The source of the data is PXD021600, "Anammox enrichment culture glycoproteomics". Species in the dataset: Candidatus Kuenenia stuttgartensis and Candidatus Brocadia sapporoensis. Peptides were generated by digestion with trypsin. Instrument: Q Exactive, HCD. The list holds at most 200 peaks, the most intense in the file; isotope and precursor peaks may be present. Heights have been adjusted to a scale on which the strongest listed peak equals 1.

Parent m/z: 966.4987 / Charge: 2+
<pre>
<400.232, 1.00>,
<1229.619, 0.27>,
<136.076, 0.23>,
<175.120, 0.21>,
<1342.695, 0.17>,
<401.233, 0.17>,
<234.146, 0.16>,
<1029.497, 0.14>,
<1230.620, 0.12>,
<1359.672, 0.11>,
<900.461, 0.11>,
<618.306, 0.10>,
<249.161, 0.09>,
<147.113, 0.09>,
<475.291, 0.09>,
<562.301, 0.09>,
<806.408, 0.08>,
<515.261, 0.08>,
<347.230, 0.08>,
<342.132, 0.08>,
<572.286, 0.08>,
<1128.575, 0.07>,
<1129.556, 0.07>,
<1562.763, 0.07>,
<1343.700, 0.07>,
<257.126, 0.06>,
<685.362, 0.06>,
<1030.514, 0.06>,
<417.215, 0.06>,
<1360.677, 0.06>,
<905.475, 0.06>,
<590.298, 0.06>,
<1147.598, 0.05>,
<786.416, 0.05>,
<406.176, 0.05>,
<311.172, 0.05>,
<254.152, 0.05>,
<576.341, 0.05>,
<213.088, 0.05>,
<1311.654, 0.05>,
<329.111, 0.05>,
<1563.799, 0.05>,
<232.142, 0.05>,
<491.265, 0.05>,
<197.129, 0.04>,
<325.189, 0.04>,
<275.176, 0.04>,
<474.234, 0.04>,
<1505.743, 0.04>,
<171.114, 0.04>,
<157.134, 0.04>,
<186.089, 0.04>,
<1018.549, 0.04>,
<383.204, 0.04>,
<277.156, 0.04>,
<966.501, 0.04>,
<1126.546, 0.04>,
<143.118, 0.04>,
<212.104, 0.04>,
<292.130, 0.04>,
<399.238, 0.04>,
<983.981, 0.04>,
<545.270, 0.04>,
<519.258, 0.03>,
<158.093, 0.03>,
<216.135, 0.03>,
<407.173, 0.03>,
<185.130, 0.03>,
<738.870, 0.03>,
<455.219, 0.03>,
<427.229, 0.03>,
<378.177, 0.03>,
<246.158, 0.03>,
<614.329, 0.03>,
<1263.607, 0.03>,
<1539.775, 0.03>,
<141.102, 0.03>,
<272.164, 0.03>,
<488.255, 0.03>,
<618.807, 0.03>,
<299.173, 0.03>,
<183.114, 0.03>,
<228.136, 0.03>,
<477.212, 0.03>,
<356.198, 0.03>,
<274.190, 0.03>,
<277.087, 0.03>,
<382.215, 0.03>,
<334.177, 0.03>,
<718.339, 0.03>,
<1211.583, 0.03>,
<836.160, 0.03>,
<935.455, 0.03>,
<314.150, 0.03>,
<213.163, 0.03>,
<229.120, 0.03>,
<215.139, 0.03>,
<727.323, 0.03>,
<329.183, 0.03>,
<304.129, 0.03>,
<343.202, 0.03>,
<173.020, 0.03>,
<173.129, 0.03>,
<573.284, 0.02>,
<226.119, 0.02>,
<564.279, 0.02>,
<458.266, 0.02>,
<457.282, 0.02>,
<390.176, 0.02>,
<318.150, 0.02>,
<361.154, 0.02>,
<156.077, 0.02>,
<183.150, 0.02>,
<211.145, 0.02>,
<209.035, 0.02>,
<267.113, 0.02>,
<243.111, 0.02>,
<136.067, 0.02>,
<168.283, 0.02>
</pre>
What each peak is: 175.120: y1, 232.142: y2, 400.232: y4, 515.261: y5, 614.329: y6, 685.362: y7, 786.416: y8, 900.461: y9, 1029.497: y10, 1128.575: y11, 1229.619: y12, 1342.695: y13, 1505.743: y14, 1562.763: y15, 185.130: b2, 299.173: b4, 427.229: b6, 590.298: b7, 158.093: y1-NH3, 383.204: y4-NH3, 572.286: b7-H2O, 1129.556: b12-NH3, 157.134: a2, 399.238: a6, 562.301: a7, 966.501: p++, 143.118: internal LG-CO, 171.114: internal LG, 186.089: internal GGA, 197.129: internal IT-H2O, 213.088: internal DP, 215.139: internal IT, 226.119: internal PAG, 228.136: internal LGG, 229.120: internal VE, 243.111: internal GGAG, 249.161: internal YI-CO, 254.152: internal TAV-H2O, 272.164: internal TAV, 277.156: internal YI, 292.130: internal AGY, 334.177: internal GYI, 136.076: Y immonium, 401.233: y4 iso1, 1230.620: y12 iso1, 1343.700: y13 iso1
Top hit: ALGGAGYITVENTAVDPAGR (0.99)
Mods: none
Formula: C83H134N24O29
Theoretical neutral mass: 1930.9749 Da
Share of listed intensity explained: 58%
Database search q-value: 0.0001
Observed mass: 1930.983 Da
Stretches of unproven order: A1-L2, P17-A18